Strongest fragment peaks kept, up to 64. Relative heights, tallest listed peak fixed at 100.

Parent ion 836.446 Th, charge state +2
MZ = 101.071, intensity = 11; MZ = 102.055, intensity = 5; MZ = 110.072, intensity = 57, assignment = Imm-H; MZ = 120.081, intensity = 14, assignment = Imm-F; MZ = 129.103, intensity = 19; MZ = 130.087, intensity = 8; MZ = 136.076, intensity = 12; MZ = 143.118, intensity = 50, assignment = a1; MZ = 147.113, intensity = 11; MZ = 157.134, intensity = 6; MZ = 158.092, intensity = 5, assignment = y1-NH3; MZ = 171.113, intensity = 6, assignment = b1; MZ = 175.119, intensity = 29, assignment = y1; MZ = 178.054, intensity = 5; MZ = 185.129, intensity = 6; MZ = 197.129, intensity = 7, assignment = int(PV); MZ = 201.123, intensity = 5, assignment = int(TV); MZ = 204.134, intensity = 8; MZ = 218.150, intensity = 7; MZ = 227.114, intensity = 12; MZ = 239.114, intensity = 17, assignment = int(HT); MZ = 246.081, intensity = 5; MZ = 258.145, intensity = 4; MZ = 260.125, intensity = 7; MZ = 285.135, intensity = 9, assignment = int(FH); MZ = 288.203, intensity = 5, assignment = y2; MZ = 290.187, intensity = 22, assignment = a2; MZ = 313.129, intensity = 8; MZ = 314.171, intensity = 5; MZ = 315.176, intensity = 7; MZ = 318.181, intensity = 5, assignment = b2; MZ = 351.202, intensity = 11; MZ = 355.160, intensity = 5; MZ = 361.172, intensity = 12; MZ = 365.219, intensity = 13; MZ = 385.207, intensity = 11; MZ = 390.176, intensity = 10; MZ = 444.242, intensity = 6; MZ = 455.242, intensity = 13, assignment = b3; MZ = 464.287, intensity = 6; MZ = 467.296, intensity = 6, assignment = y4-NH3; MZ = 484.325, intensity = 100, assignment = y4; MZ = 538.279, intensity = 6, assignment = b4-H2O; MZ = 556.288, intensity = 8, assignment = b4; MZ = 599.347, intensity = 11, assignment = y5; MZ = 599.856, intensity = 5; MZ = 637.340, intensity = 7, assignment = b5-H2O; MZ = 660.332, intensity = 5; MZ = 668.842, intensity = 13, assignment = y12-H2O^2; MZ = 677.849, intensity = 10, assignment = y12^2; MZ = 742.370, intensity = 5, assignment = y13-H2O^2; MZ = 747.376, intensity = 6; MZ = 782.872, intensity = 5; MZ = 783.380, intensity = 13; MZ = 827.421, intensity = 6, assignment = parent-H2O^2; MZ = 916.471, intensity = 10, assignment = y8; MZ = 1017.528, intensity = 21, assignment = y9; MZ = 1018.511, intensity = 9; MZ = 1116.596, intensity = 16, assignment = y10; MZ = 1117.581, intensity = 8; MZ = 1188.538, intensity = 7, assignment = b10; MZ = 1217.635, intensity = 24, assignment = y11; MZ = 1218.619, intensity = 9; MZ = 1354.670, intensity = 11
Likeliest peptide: (+57.02)-IFHTVTTTDDPVIR
Chance of being right: 0.90
Mods: carbamidomethylation on the N-terminus; Calculated monoisotopic mass: 1670.8628 Da; Bonds covered: 10 of 13; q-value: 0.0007; Protein match: Eukaryotic translation initiation factor 3 subunit D (EIF3D, O15371); Location: 223-236; Neutral mass: 1670.877 Da

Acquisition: Species in the dataset: Escherichia coli and Homo sapiens. Experimental condition: strain: HEK-293; material: cells; method: Q Exactive, data-dependent HCD, unlabeled. Proteins were proteolysed with trypsin. Fragmentation = HCD.